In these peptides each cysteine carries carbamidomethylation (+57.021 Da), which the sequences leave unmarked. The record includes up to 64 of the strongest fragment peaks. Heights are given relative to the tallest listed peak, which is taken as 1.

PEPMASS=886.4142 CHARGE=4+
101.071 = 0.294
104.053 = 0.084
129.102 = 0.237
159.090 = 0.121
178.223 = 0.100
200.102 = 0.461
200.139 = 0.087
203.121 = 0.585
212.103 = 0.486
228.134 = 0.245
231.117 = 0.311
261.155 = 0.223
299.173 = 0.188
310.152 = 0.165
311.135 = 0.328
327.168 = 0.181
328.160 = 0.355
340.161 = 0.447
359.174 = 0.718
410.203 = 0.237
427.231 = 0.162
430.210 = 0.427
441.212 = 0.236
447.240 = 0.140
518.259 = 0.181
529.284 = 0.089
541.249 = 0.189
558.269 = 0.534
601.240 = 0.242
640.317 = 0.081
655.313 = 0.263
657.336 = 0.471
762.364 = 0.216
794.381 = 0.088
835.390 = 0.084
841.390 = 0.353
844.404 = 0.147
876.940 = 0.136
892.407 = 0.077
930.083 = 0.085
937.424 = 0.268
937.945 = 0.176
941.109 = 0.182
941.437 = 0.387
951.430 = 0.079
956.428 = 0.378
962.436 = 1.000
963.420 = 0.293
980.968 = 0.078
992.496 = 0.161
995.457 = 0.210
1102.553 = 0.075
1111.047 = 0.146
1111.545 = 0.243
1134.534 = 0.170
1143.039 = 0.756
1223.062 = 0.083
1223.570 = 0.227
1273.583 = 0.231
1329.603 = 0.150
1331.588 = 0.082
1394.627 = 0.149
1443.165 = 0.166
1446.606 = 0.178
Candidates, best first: {"MVQAQVPNQTCPNTVWKIDDLM[+15.9949]DWHQENK via the M+1 peak": "strong"}
PTMs: oxidation on M22; Formula: C152H233N43O49S3; Share of listed intensity explained: 80%; Bond coverage: 18 of 28; Observed mass: 3541.628 Da (M+1 peak); Residues the ladder does not order: M1-V2, N8-Q9, P12-V15, K17-I18, D20-M22, Q26-E27, N28-K29
Explained peaks: 261.155 y2 +NK, 518.259 y4 +QE, 655.313 y5 +H, 328.160 y5²⁺, 841.390 y6 +W, 956.428 y7 +D, 1331.588 y10 +DLM[+15.9949], 1446.606 y11 +D, 844.404 y13²⁺ +KI, 937.424 y14²⁺ +W, 1143.039 y18²⁺, 762.364 y18³⁺, 1223.062 y19²⁺ +C, 1273.583 y20²⁺ +T, 1394.627 y22²⁺ +NQ, 930.083 y22³⁺, 1443.165 y23²⁺ +P, 962.436 y23³⁺, 995.457 y24³⁺ +V, 231.117 b2 +MV, 359.174 b3 +Q, 430.210 b4 +A, 558.269 b5 +Q, 657.336 b6 +V, 129.102 y1-H2O, 835.390 y13-H2O²⁺, 1111.047 y18-CH4SO²⁺, 1134.534 y18-NH3²⁺, 541.249 b5-NH3, 640.317 b6-NH3, 203.121 a2, 200.102 QA internal, 200.139 VQ-CO internal, 212.103 PN internal, 228.134 VQ internal, 299.173 VQA internal, 340.161 PNQ internal, 427.231 VQAQ internal, 441.212 PNQT internal, 601.240 PNQTC internal, 101.071 imm Q, 104.053 imm M, 159.090 imm W, 1111.545 y18-CH4SO²⁺ isotope, 1223.570 y19²⁺ isotope

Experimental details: The sample: run type: standard; material: synthetic tryptic peptide pool. MS/MS on Orbitrap Fusion ETD, fragmentation by HCD. Source: synthetic peptides.